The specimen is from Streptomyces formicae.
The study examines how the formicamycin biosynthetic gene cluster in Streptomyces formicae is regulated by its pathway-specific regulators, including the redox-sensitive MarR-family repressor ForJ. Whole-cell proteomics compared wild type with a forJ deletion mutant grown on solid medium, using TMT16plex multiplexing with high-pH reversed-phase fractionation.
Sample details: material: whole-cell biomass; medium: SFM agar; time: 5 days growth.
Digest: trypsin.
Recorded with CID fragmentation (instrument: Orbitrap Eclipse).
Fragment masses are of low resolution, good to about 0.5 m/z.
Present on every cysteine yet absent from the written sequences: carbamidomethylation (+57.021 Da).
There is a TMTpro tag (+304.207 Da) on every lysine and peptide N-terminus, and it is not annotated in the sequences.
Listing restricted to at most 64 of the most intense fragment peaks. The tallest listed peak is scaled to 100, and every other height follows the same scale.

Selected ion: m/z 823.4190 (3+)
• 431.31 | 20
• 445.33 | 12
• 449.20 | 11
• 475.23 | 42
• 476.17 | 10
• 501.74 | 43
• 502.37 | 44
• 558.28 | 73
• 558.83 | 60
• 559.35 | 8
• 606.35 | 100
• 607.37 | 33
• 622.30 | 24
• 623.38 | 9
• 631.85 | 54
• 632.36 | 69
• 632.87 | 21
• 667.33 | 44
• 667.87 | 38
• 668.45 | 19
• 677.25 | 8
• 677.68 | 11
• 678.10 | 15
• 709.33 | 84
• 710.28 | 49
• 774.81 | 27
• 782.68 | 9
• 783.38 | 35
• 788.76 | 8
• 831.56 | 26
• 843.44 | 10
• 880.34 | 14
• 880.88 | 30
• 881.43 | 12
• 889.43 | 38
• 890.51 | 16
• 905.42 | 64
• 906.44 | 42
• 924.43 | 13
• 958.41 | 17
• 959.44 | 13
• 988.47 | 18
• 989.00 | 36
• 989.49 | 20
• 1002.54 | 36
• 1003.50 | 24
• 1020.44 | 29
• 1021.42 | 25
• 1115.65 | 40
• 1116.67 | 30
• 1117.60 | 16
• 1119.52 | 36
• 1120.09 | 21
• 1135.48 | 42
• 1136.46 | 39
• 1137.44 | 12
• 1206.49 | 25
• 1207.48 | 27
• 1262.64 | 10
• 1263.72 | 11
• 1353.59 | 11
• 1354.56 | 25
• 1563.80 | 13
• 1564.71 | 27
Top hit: GMIPGEILFADDPVSFNEGR, high, 99%
Chemical formula: C104[13C]7H171N25[15N]2O34S
Monoisotopic mass: 2467.2378 Da
Bond coverage: 12 of 19
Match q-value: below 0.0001
From protein: Urease subunit beta (ureB, A0A291Q1B3)
Species: Streptomyces formicae
Identified fragments:
b3	606.35
y6	709.33
y8	905.42
y6+i	710.28
b10^2	667.33
y4	475.23
y10	1135.48
y8+i	906.44
b8	1115.65
b6	889.43
b18^2	1119.52
b7	1002.54
b3+i	607.37
b8+i	1116.67
b14^2	880.88
y9	1020.44
y11	1206.49
y5	622.30
b7+i	1003.50
y18^2 or b16-H2O^2	988.47
b6+i	890.51
b15^2	924.43
b12	1563.80
y12^2	677.68
y12	1353.59
b9	1262.64
y4+i	476.17
y5+i	623.38
b12^2	782.68